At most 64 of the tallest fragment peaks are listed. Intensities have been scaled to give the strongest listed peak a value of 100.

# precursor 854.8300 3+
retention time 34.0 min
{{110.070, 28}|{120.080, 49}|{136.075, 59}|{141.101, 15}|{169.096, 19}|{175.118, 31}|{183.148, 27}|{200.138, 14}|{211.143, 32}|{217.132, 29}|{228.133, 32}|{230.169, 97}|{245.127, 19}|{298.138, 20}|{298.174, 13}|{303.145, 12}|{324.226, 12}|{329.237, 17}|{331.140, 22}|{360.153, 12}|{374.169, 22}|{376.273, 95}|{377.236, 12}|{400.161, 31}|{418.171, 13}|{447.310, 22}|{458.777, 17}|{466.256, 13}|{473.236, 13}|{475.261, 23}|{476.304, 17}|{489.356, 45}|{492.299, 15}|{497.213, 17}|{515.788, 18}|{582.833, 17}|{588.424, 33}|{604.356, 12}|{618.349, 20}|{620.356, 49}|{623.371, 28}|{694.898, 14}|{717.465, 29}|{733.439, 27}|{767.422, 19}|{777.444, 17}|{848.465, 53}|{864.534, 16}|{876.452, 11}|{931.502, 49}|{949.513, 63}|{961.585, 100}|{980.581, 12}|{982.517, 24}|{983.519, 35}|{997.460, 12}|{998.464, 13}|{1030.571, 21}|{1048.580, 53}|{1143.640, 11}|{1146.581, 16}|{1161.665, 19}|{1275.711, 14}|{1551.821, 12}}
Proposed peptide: (tmt)-VYQIDTVINLNVPFEVIK(tmt)
Estimated probability: 99%
Chemical formula: C115[13C]8H198N24[15N]2O32
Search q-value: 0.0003
Precursor neutral mass: 2561.468 Da
Stretches of unproven order: L10-V12
Annotation: 961.59 is y6, 230.17 is tag ion, 376.27 is y1, 949.51 is b6, 136.08 is immonium Y, 848.47 is b5, 1048.58 is b7, 931.50 is b6-H2O, 620.36 is b3, 120.08 is immonium F, 489.36 is y2, 588.42 is y3, 228.13 is internal IN, 217.13 is internal PF-CO, 717.47 is y4, 733.44 is b4, 374.17 is internal PFE, 1030.57 is b7-H2O, 245.13 is internal PF, 1161.67 is b8, 329.24 is b1, 864.53 is y5, 492.30 is b2, 1275.71 is b9, 200.14 is internal IN-CO, 473.24 is internal VPFE

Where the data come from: Digestion protease: trypsin. Fragmented using HCD.